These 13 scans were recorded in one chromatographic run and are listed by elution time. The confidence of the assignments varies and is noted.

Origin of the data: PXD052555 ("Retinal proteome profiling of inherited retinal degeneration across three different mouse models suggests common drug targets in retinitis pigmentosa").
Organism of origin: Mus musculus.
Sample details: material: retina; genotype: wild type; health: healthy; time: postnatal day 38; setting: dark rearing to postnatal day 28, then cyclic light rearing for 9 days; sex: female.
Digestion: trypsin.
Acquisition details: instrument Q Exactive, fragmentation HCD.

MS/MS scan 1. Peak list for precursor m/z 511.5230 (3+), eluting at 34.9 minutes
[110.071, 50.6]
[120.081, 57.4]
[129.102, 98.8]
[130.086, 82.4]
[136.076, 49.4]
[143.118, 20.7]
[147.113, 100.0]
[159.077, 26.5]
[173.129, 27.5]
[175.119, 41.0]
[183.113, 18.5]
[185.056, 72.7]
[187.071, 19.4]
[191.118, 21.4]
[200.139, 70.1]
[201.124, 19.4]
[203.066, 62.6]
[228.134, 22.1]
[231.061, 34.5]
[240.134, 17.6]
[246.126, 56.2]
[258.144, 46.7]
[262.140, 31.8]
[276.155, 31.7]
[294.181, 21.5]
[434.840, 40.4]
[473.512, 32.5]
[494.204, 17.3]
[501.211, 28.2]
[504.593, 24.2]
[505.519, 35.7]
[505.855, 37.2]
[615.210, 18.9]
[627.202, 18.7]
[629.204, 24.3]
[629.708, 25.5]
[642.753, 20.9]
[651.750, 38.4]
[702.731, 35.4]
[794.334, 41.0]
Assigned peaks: y1 at 147.113; y2 at 276.155; y9++ at 494.204; y12++ at 651.750; y12+++ at 434.840; b2 at 231.061; y1-H2O at 129.102; y1-NH3 at 130.086; y2-H2O at 258.144; y12-H2O++ at 642.753; b6-H2O at 629.204; a2 at 203.066; p-H2O+++ at 505.519; p-H2O+++ isotope at 505.855
Peptide candidates:
  DDDAETGLTDGEEK with a calcium ion in place of two protons (+37.947 Da); the site is not settled	40%
Neutral mass: 1531.547 Da

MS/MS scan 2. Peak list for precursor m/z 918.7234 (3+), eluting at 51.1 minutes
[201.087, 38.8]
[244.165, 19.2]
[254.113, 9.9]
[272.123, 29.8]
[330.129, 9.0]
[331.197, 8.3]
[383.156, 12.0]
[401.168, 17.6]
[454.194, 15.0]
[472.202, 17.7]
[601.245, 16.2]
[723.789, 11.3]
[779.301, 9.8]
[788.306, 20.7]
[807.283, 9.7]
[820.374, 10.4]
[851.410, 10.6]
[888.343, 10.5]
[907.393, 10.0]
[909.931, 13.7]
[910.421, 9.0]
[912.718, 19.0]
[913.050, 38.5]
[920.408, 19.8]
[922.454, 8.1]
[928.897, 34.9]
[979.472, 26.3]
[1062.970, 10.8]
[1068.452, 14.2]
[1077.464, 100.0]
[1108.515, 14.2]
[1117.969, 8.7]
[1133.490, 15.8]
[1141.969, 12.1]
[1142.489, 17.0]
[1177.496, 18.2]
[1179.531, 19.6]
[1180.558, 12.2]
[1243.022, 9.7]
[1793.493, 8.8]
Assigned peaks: y2 at 244.165; y3 at 331.197; y9 at 851.410; y10 at 922.454; y11 at 979.472; y12 at 1108.515; y13 at 1179.531; y20++ at 909.931; y23++ at 1077.464; y24++ at 1141.969; y25++ at 1177.496; b2 at 201.087; b3 at 272.123; b4 at 401.168; b5 at 472.202; b6 at 601.245; y23-H2O++ at 1068.452; y24-NH3++ at 1133.490; b3-H2O at 254.113; b4-H2O at 383.156; b5-H2O at 454.194; p-H2O+++ at 912.718; p-NH3+++ at 913.050; EAE internal at 330.129
Peptide candidates:
  EAAEAEPAEPSSPAAEAEGASASSTSSPK with a calcium ion in place of two protons (+37.947 Da); the site is not settled	40%
Neutral mass: 2753.148 Da

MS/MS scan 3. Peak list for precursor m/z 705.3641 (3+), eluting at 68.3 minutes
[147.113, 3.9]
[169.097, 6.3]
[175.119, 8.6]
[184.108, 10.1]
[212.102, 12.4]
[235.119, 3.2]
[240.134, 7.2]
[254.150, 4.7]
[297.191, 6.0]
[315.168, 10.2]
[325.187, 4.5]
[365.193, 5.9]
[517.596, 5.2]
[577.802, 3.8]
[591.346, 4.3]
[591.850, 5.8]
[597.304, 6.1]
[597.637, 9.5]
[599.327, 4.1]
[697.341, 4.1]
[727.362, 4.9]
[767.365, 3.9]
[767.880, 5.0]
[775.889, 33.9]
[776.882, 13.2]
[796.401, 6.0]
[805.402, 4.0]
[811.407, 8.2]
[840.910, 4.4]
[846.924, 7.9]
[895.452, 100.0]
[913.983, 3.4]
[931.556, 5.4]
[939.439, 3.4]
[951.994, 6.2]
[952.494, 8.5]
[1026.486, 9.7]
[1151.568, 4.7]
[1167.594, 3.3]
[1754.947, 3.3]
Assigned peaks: y1 at 175.119; y12++ at 727.362; y13++ at 775.889; y14++ at 811.407; y15++ at 846.924; y16++ at 895.452; y16+++ at 597.304; y17++ at 951.994; b2 at 212.102; b3 at 325.187; a2 at 184.108; a3 at 297.191; PA internal at 169.097; PAA internal at 240.134; y16+++ isotope at 597.637; y17++ isotope at 952.494
Peptide candidates:
  [+57.0215]-GPLPAAPPTAPERQPSWER	35%
Neutral mass: 2113.070 Da

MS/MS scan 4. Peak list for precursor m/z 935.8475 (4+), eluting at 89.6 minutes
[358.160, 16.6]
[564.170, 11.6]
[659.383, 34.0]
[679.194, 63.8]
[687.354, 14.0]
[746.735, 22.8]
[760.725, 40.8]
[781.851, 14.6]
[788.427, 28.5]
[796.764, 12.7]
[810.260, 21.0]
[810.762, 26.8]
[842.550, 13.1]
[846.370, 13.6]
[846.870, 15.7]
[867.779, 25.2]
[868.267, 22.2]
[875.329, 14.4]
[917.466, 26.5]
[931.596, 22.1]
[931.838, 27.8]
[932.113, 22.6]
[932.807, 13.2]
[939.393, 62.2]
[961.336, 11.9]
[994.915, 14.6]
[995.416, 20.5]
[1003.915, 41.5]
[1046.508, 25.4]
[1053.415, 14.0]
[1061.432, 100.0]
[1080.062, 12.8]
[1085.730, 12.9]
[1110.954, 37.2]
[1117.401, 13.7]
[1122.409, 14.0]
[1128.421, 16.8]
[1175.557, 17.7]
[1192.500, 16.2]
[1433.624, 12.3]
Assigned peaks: y6 at 659.383; y7 at 788.427; y8 at 917.466; y9 at 1046.508; y10 at 1175.557; y12 at 1433.624; y13++ at 781.851; y14++ at 846.370; y16++ at 939.393; y17++ at 1003.915; y18++ at 1061.432; y19++ at 1110.954; y20++ at 1192.500; y27+++ at 1085.730; y28+++ at 1128.421; b3 at 358.160; y17-H2O++ at 994.915; y17-NH3++ at 995.416; p-NH3++++ at 931.596; y14++ isotope at 846.870
Peptide candidates:
  DEIQDEEDDDDYVDEGEEEEEEEEEGLRGEK and a calcium ion in place of two protons (+37.947 Da), position not fixed by the fragments	90%
Neutral mass: 3739.361 Da

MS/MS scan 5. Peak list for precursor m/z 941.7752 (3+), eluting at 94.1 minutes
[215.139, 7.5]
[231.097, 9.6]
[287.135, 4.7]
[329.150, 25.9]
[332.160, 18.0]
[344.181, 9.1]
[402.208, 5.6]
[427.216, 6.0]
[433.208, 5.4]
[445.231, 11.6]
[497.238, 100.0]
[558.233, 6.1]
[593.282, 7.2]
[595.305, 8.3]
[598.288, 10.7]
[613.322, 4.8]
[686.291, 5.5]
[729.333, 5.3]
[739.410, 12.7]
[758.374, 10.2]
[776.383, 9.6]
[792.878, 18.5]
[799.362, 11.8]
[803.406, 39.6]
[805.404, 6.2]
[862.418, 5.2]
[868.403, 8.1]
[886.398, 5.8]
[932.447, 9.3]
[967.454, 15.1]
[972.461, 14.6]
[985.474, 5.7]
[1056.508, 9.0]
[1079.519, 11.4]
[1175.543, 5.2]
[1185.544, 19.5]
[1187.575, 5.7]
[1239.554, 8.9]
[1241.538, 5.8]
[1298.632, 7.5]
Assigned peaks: y7 at 803.406; y7++ at 402.208; y8 at 932.447; y9 at 1079.519; y10 at 1239.554; b4 at 558.233; b5 at 686.291; b6 at 799.362; b7 at 886.398; b8 at 985.474; b9 at 1056.508; b10 at 1185.544; b10++ at 593.282; b11 at 1298.632; b14++ at 792.878; y7-CH4SO at 739.410; y10-CH4SO at 1175.543; b7-H2O at 868.403; b8-H2O at 967.454; TNA internal at 287.135; EIT internal at 344.181
Peptide candidates:
  AYH[+57.0215]EQLSVAEITNAC[+57.0215]FEPANQM[+15.9949]VK	30%
  [+57.0215]-AYHEQLSVAEITNAC[+57.0215]FEPANQM[+15.9949]VK	30%
  AYH[+57.0215]EQLSVAEITNAC[+57.0215]FEP[+15.9949]ANQMVK	10%
  AYHE[+57.0215]QLSVAEITNAC[+57.0215]FEPANQM[+15.9949]VK	5%
Neutral mass: 2822.304 Da

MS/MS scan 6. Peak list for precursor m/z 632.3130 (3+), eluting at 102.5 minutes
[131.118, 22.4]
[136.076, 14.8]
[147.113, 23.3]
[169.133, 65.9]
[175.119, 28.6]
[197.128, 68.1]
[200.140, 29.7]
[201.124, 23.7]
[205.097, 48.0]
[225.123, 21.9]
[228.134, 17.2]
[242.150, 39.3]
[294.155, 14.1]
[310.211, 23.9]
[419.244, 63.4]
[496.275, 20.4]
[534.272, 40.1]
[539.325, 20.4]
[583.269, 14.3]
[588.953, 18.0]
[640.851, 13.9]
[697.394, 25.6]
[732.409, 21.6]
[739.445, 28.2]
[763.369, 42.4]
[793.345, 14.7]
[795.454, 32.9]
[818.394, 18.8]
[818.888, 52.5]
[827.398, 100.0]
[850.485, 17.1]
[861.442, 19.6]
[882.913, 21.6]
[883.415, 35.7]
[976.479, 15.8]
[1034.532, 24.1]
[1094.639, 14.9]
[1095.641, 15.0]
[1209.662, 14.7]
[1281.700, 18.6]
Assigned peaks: none made
Peptide candidates: unknown
Neutral mass: 1893.917 Da

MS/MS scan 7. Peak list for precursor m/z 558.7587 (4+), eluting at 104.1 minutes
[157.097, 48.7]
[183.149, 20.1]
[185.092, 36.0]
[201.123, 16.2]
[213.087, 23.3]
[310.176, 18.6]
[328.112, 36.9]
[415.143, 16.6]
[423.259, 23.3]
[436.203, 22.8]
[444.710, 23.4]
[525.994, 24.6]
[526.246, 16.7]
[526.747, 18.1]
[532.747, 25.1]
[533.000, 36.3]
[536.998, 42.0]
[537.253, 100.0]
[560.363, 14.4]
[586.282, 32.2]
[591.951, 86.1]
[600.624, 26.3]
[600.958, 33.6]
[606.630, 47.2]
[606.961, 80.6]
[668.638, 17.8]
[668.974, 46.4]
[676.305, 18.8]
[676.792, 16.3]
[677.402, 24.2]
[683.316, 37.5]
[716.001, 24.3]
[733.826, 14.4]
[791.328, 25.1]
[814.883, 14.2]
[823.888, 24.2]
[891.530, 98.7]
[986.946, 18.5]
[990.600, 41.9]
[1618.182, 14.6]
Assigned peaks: y2 at 310.176; y3 at 423.259; y15+++ at 606.630; y17+++ at 683.316; y18++++ at 536.998; b2 at 185.092; b4 at 415.143; a2 at 157.097; y18++++ isotope at 537.253; y15+++ isotope at 606.961
Peptide candidates:
  SPDDPSRYITPDQLADLYK + a calcium ion in place of two protons (+37.947 Da) (site open)	40%
Neutral mass: 2231.006 Da

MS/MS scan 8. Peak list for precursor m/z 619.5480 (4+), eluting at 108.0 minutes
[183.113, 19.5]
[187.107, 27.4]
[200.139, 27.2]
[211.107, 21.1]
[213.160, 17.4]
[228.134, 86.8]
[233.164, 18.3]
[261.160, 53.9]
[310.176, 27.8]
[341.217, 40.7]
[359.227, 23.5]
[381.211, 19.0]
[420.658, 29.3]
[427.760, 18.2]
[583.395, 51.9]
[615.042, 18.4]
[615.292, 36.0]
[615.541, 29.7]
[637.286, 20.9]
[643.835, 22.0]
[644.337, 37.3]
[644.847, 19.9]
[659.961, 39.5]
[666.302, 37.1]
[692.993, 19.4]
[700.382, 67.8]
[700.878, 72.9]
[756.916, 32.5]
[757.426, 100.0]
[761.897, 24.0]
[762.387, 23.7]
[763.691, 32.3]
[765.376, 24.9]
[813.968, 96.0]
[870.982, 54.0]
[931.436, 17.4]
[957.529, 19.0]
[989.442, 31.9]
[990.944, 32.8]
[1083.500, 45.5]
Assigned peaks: y2 at 310.176; y3 at 381.211; y13++ at 761.897; y20+++ at 763.691; b2 at 187.107; b20++ at 1083.500; b18-H2O++ at 989.442; p-H2O++++ at 615.042; p-NH3++++ at 615.292; p-NH3++++ isotope at 615.541
Peptide candidates:
  SVTEQGAELSNEERNLLSVAYK with a calcium ion in place of two protons (+37.947 Da); the site is not settled	40%
Neutral mass: 2474.163 Da

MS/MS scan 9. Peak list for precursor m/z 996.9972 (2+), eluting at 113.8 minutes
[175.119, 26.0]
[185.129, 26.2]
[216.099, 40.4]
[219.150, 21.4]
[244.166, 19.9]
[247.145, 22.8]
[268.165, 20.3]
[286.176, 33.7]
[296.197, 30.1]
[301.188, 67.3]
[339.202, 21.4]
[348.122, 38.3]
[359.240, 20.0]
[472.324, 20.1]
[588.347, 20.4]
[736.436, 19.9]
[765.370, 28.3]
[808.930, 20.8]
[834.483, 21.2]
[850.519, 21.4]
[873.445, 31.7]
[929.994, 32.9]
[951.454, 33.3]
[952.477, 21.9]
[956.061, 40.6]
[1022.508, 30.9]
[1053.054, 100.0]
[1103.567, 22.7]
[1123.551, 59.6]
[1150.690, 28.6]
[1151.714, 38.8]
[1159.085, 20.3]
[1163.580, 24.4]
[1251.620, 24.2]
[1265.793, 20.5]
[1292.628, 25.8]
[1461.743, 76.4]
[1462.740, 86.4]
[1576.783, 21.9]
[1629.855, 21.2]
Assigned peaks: y1 at 175.119; y5 at 765.370; y8 at 1022.508; y9 at 1123.551; y10 at 1251.620; y12 at 1461.743; y13 at 1576.783; b2 at 185.129; b3 at 286.176; y16-H2O++ at 952.477; b3-H2O at 268.165; PLQ internal at 339.202; TMD internal at 348.122; y12 isotope at 1462.740
Peptide candidates:
  ALTMDPLQTASVQWFER	99%
PTMs: none
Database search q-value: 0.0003
Neutral mass: 1991.980 Da
Order taken from the database: A1-L2, P6-L7, A10-V12, Q13-E16

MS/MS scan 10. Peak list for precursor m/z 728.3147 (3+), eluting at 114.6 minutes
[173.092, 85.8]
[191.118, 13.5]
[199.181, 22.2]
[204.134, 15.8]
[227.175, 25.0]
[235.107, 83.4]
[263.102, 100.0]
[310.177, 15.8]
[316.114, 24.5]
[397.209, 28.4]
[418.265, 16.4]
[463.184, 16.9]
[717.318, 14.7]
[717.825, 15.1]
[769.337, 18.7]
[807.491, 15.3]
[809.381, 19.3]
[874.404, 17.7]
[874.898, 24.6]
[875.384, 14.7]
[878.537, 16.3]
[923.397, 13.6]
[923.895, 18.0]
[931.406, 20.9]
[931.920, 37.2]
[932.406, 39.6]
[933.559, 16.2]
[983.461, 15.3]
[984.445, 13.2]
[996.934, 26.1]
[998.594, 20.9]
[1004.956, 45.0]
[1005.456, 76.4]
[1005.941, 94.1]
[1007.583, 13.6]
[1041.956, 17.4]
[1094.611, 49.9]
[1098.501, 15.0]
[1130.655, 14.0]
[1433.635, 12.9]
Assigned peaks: none made
Peptide candidates: no confident match
Neutral mass: 2181.922 Da

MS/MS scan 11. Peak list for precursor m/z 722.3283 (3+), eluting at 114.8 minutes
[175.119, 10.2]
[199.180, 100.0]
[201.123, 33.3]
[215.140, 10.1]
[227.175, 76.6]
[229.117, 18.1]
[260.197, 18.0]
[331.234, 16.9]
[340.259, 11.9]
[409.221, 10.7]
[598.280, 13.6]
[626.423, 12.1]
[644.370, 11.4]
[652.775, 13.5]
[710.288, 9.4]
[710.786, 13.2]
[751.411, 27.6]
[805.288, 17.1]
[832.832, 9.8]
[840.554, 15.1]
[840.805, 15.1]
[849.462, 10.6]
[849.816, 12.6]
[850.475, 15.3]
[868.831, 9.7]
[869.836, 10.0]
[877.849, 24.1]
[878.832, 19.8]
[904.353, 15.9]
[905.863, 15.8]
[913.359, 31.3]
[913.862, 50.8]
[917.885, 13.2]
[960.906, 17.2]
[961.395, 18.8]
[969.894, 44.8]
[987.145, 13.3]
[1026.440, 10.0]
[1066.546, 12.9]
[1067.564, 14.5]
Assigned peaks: y2 at 260.197; y3 at 331.234; y10++ at 652.775; y11++ at 710.288; y14++ at 877.849; y15++ at 913.359; y16++ at 969.894; y17++ at 1026.440; b2 at 227.175; b3 at 340.259; y14-H2O++ at 868.831; y15-H2O++ at 904.353; y16-H2O++ at 960.906; y16-NH3++ at 961.395; a2 at 199.180; y11++ isotope at 710.786; y15++ isotope at 913.862
Peptide candidates:
  LLLAGYDDFNC[+57.0215]NVWDALK with a calcium ion in place of two protons (+37.947 Da); the site is not settled	40%
Neutral mass: 2163.963 Da

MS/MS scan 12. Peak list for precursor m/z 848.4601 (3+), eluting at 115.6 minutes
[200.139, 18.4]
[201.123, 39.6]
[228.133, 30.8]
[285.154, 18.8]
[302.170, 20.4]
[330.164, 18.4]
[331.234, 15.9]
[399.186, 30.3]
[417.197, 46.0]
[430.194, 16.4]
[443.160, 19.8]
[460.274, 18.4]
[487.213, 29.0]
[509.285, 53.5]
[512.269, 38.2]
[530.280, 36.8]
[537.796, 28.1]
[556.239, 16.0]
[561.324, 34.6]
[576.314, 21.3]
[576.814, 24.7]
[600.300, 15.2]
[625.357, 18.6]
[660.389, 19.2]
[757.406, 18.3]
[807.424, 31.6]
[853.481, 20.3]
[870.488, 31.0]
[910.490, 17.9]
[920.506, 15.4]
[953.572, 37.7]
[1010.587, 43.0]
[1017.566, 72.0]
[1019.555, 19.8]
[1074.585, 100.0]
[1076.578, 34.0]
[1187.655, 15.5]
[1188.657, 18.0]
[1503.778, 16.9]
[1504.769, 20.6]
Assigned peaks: y3 at 331.234; y4 at 460.274; y5 at 561.324; y6 at 660.389; y7 at 807.424; y8 at 920.506; y9 at 1017.566; y9++ at 509.285; y10 at 1074.585; y10++ at 537.796; y11 at 1187.655; y15 at 1503.778; b2 at 201.123; b3 at 302.170; b4 at 417.197; b5 at 530.280; b7 at 757.406; b8 at 870.488; y10-CH4SO at 1010.587; b4-H2O at 399.186; b5-H2O at 512.269; b6-H2O at 625.357; b9-NH3 at 910.490; IN-CO internal at 200.139; IN internal at 228.133; NIG internal at 285.154; ITD internal at 330.164; y11 isotope at 1188.657; y15 isotope at 1504.769
Peptide candidates:
  SITDIINIGIGGSDLGPLM[+15.9949]VTEALK	99%
PTMs: oxidation on M19
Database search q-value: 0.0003
Neutral mass: 2542.358 Da
Order taken from the database: S1-I2, I6-N7, G9-I10, G11-D14, A23-K25

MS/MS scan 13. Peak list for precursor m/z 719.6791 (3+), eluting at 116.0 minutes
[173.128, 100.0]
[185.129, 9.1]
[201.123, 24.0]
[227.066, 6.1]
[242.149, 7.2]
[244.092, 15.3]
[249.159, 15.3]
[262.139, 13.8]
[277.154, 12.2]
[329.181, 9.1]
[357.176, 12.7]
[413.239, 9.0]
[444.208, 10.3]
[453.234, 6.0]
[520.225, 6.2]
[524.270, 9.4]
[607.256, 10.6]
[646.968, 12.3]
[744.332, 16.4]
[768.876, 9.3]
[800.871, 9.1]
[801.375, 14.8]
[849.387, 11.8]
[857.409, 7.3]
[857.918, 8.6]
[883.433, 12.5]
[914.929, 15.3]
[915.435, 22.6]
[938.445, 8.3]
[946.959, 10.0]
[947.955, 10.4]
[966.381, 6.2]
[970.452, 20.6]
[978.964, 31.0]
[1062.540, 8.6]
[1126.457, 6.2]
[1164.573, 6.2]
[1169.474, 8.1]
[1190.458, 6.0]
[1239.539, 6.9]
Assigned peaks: y2 at 262.139; y4 at 520.225; y5 at 607.256; y7 at 849.387; y10 at 1190.458; y13++ at 744.332; y14++ at 800.871; y15++ at 857.409; y16++ at 914.929; y17++ at 978.964; b2 at 201.123; b3 at 329.181; b4 at 444.208; y11-CH4SO at 1239.539; y14-CH4SO++ at 768.876; y17-CH4SO++ at 946.959; a2 at 173.128; IA internal at 185.129; LQ internal at 242.149; QD internal at 244.092; LQD internal at 357.176; DIIA internal at 413.239; y14++ isotope at 801.375; y15++ isotope at 857.918; y16++ isotope at 915.435
Peptide candidates:
  SLQDIIAILGM[+15.9949]DELSEEDK and a sodium ion in place of a proton (+21.982 Da), position not fixed by the fragments	90%
Neutral mass: 2156.015 Da